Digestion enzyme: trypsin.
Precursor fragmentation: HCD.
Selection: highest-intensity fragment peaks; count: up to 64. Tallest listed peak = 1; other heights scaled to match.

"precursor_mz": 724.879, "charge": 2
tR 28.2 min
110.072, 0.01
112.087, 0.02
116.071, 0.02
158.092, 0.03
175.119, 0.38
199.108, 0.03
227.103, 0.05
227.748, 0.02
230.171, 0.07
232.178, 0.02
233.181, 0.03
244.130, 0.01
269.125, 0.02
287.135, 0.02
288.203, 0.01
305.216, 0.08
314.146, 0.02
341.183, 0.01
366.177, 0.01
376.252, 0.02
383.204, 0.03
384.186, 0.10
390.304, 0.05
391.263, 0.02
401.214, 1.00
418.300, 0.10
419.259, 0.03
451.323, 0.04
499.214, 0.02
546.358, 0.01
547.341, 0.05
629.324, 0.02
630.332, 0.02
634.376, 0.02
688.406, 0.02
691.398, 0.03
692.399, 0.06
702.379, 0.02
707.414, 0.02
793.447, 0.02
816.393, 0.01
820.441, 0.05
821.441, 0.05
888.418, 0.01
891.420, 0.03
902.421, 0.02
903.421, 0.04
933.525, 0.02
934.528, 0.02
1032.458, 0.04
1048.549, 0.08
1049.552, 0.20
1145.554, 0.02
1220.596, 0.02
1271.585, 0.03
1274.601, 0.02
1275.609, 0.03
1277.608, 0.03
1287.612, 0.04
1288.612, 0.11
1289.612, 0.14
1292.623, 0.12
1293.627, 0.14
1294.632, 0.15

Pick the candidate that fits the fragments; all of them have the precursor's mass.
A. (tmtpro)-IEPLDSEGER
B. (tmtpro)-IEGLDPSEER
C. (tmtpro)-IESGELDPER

Answer: C, (tmtpro)-IESGELDPER.

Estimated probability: 0.99
Fragment ions: y(1) (175.119), y(3) (401.214), y(5) (629.324), y(8) (902.421), b(1) (418.300), b(2) (547.341), b(3) (634.376), b(4) (691.398), b(5) (820.441), b(6) (933.525), b(7) (1048.549), y(1)-NH3 (158.092), y(2)-NH3 (287.135), y(3)-H2O (383.204), y(3)-NH3 (384.186), y(4)-NH3 (499.214), a(1) (390.304), int PE-CO (199.108), int PE (227.103), Imm-R-NH3 (112.087), intact tag (305.216), b(5) isotope (821.441)